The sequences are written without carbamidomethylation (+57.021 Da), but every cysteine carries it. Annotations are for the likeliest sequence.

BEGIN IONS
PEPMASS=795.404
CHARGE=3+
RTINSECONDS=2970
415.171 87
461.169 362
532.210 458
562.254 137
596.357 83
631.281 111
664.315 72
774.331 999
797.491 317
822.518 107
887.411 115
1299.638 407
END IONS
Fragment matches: b4 = 461.17; b5 = 532.21; y5 = 562.25; b6 = 631.28; y7 = 774.33; y8 = 887.41; y12 = 1299.64
Rank 1: (pyro)-QYADAVIEVLPTTLIPDDNEGK (prob. 90%)
PTMs: cyclisation to pyroglutamate on the N-terminus; Explained intensity: 80%; Cleavages seen: 7 of 21; Protein's organism: Arabidopsis thaliana; Observed mass: 2383.190 Da; Residues whose order the peaks leave open: Q1-D4, I7-L10, P11-L14, P16-D17, D18-K22

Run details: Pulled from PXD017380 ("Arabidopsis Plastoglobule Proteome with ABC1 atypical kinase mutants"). Source organism: Arabidopsis thaliana. Digest: trypsin. Tandem mass spectra were obtained on Q Exactive.